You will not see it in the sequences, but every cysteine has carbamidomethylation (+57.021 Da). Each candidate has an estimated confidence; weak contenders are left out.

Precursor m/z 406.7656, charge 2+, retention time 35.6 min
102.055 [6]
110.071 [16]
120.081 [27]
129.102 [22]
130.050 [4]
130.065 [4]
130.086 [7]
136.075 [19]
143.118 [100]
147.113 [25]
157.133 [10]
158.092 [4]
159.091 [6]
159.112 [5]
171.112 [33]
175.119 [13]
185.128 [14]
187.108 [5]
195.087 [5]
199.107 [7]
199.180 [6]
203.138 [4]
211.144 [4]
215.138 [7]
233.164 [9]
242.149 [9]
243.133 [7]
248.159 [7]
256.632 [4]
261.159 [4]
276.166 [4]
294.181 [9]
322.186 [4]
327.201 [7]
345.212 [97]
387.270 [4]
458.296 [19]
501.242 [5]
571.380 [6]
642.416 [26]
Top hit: GIAIIPTK
ID confidence: near certain, 99%
Modified residues: none
Monoisotopic mass: 811.5167 Da
Mass error: -0.1 ppm
Matched intensity: 68%
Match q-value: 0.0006
Neutral mass: 811.517 Da
Order taken from the database: G1-I2
Labelled peaks:
102.055 [6] [?]
110.071 [16] [?]
120.081 [27] [?]
129.102 [22] [y1-H2O]
130.050 [4] [?]
130.065 [4] [?]
130.086 [7] [y1-NH3]
136.075 [19] [?]
143.118 [100] [a2]
147.113 [25] [y1]
157.133 [10] [int(IA-CO)]
158.092 [4] [?]
159.091 [6] [?]
159.112 [5] [?]
171.112 [33] [b2]
175.119 [13] [?]
185.128 [14] [int(IA)]
187.108 [5] [?]
195.087 [5] [?]
199.107 [7] [int(PT)]
199.180 [6] [?]
203.138 [4] [?]
211.144 [4] [int(IP)]
215.138 [7] [?]
233.164 [9] [?]
242.149 [9] [b3]
243.133 [7] [?]
248.159 [7] [y2]
256.632 [4] [?]
261.159 [4] [?]
276.166 [4] [?]
294.181 [9] [?]
322.186 [4] [?]
327.201 [7] [y3-H2O]
345.212 [97] [y3]
387.270 [4] [?]
458.296 [19] [y4]
501.242 [5] [?]
571.380 [6] [y5]
642.416 [26] [y6]

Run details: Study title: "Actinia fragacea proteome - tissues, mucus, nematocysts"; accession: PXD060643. The biological material was derived from Actinia fragacea. Sample details: extract: SDT buffer protein extract, trypsin digest. The protein sample was treated with trypsin for digestion. Spectrometer: Q Exactive HF.